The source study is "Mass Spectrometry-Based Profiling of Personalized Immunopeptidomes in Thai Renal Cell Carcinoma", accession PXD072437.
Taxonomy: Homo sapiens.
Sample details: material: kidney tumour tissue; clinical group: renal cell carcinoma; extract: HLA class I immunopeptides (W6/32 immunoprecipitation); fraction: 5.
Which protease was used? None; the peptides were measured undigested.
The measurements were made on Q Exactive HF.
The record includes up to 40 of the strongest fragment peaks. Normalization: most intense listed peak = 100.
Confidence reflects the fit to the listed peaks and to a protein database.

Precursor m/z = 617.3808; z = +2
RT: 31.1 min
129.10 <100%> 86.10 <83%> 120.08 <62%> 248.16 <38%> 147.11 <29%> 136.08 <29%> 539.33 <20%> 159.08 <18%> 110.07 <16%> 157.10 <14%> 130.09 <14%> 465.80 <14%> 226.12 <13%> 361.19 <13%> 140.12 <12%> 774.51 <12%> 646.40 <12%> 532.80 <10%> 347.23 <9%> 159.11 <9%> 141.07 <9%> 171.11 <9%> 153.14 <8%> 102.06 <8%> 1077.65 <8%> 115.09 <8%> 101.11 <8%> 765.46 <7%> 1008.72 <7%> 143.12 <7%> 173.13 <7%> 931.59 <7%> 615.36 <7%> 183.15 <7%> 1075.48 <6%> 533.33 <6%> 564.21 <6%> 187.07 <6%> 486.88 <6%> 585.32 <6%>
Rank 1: GVFGVKISVVTK (almost certain)
Intensity explained: 66%
Bond coverage: 9 of 11
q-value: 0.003
From protein: Active breakpoint cluster region-related protein (ABR, Q12979)
Species: Homo sapiens
Peak annotations: {"y1 +K": 147.11, "y2 +T": 248.16, "y3 +V": 347.23, "y5 +SV": 533.33, "y6 +I": 646.40, "y7 +K": 774.51, "y9++ +GV": 465.80, "y10 +F": 1077.65, "y10++": 539.33, "b2 +GV": 157.10, "b4 +FG": 361.19, "y1-NH3": 130.09, "a2": 129.10, "imm L/I": 86.10, "imm K": 101.11, "imm F": 120.08}